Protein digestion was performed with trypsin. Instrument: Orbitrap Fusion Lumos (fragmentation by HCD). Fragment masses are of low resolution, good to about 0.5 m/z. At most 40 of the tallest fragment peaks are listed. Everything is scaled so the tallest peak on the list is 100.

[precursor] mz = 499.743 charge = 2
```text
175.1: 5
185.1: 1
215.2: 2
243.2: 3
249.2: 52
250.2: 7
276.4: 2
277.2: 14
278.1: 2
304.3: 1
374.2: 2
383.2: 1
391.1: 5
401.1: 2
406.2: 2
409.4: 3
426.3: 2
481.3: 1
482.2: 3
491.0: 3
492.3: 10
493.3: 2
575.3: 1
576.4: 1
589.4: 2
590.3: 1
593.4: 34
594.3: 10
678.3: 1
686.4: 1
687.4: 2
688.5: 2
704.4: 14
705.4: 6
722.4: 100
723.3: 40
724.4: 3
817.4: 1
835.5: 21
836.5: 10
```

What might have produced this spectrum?
YLETTSER 99%

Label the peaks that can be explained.
175.1	y(1)
391.1	y(3)
492.3	y(4)
593.4	y(5)
722.4	y(6)
835.5	y(7)
277.2	b(2)
704.4	y(6)-H2O
409.4	y(7)-H2O++
249.2	a(2)
493.3	y(4) M+1
594.3	y(5) M+1
723.3	y(6) M+1
836.5	y(7) M+1

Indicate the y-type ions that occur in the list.
y1, y3, y4, y5, y6 and y7.

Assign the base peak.
m/z 722.4 is assigned as y(6), that is, the last 6 residues (ETTSER), charge 1+.

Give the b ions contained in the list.
b2.